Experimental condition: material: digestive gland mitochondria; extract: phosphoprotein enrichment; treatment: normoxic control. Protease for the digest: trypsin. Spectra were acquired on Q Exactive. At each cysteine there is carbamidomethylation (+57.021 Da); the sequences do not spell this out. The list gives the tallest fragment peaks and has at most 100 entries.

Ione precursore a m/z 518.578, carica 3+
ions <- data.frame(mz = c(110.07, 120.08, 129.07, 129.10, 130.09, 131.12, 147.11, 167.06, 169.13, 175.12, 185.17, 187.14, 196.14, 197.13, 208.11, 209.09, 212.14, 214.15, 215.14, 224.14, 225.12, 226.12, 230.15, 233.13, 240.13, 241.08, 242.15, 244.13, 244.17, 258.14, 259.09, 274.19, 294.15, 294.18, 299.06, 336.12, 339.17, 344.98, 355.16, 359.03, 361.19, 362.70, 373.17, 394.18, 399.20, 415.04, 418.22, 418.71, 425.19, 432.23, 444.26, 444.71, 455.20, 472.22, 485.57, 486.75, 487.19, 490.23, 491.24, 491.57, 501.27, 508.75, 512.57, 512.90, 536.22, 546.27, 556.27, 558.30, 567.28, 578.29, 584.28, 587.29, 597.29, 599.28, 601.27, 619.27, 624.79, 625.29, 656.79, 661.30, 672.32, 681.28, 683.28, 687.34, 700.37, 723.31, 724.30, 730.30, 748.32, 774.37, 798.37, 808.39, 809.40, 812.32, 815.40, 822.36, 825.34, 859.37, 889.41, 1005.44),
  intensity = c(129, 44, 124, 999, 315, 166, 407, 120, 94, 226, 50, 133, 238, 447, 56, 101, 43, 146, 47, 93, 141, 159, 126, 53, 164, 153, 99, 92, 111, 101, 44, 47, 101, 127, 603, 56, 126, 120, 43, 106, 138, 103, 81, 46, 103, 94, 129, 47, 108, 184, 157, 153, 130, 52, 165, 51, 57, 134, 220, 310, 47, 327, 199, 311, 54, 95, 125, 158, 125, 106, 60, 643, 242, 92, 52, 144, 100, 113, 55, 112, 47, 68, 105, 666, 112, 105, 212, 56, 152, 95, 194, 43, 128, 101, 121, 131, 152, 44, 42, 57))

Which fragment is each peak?
y1 = 147.11, y2 = 294.15, y3 = 425.19, y5 = 683.28, y6 = 812.32, y9²⁺ = 599.28, y10²⁺ = 656.79, b2 = 242.15, y1-H2O = 129.10, y1-NH3 = 130.09, y2-CH4SO = 230.15, y3-CH4SO = 361.19, y4-CH4SO = 490.23, y4-H2O = 536.22, y5-CH4SO = 619.27, y6-CH4SO = 748.32, y9-CH4SO²⁺ = 567.28, y10-CH4SO²⁺ = 624.79, b2-H2O = 224.14, b2-NH3 = 225.12, b3-H2O = 339.17, b5-NH3 = 597.29, b6-H2O²⁺ = 362.70, b9-H2O²⁺ = 556.27, a2 = 214.15, precursor-H2O³⁺ = 512.57, precursor-NH3³⁺ = 512.90, y10-CH4SO²⁺ 13C = 625.29

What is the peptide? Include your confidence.
QIDKEKEEEMM[Oxidation]K [0.90]; else QIDKEKEEEM[Oxidation]MK [0.10]

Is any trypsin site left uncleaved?
Missed cleavages: 2; C-terminal to K4 and K6.